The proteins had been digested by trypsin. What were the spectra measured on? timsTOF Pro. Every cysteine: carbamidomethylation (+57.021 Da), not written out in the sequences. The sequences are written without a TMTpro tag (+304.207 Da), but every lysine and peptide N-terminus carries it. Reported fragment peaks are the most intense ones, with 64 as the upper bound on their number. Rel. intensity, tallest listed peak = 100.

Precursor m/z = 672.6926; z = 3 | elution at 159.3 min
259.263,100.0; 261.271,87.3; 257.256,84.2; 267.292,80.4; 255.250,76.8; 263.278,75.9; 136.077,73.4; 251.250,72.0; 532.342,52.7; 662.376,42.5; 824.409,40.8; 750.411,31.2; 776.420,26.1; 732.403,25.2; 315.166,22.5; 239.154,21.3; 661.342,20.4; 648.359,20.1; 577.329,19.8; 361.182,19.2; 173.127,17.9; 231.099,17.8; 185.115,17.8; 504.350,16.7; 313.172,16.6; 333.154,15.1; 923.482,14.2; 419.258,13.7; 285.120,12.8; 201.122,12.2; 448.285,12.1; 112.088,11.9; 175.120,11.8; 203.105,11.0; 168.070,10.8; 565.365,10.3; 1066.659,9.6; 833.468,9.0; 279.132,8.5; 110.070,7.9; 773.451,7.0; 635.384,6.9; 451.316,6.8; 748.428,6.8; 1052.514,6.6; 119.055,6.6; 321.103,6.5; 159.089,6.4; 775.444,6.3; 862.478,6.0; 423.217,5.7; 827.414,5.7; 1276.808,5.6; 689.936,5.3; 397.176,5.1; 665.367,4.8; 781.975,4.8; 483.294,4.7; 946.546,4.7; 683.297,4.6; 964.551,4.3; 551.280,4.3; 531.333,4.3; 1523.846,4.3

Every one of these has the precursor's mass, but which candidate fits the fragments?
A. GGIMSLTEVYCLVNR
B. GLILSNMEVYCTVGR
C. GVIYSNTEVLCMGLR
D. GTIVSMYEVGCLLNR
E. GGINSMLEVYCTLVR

Choose A, GGIMSLTEVYCLVNR.

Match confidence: 99%
Identified fragments: immonium R-NH3 (112.088); immonium Y (136.077); y(1) (175.120); b(2) (419.258); a(3) (504.350); b(3) (532.342); y(5) (661.342); b(5)-H2O (732.403); b(5) (750.411); y(6) (824.409); y(7) (923.482); b(7)-H2O (946.546); b(7) (964.551); y(8) (1052.514)